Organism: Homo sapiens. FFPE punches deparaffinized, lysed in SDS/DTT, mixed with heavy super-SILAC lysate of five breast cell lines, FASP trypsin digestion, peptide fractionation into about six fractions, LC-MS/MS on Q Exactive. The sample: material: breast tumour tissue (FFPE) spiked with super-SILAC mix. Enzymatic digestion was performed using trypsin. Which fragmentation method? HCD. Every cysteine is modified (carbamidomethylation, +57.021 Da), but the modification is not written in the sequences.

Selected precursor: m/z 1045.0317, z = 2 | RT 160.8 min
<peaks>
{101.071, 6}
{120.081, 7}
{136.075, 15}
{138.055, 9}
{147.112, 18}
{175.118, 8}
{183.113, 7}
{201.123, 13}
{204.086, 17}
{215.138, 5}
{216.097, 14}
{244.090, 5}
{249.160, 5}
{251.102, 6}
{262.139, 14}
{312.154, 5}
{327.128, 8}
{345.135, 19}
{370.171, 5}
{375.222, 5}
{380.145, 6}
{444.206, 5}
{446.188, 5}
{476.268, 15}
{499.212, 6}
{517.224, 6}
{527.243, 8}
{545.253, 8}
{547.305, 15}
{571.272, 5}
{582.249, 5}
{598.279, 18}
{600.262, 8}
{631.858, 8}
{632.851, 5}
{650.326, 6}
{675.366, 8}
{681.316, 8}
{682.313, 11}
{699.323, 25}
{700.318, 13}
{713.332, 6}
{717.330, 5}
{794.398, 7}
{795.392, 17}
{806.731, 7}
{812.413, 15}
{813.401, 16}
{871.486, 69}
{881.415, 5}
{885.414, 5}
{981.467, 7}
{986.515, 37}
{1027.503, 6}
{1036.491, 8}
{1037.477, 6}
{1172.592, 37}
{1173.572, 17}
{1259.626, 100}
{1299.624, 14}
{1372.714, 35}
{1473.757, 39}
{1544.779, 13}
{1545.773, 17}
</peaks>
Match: VTENTATISWDPVQATIDK - high
Theoretical neutral mass: 2088.0375 Da
Intensity explained: 68%
Backbone bonds with an ion: 15 of 18
From protein: Tenascin-N (TNN, Q9UQP3)
Organism: Homo sapiens
Neutral mass: 2088.049 Da
Peak labels: 147.112 y1, 262.139 y2, 375.222 y3, 476.268 y4, 547.305 y5, 675.366 y6, 871.486 y8, 986.515 y9, 1172.592 y10, 1259.626 y11, 1372.714 y12, 1473.757 y13, 1544.779 y14, 201.123 b2, 444.206 b4, 545.253 b5, 717.330 b7, 183.113 b2-H2O, 312.154 b3-H2O, 527.243 b5-H2O, 598.279 b6-H2O, 699.323 b7-H2O, 700.318 b7-NH3, 812.413 b8-H2O, 813.401 b8-NH3, 215.138 internal TI, 216.097 internal NT, 244.090 internal EN, 446.188 internal TENT, 101.071 imm(Q), 1545.773 y14 iso1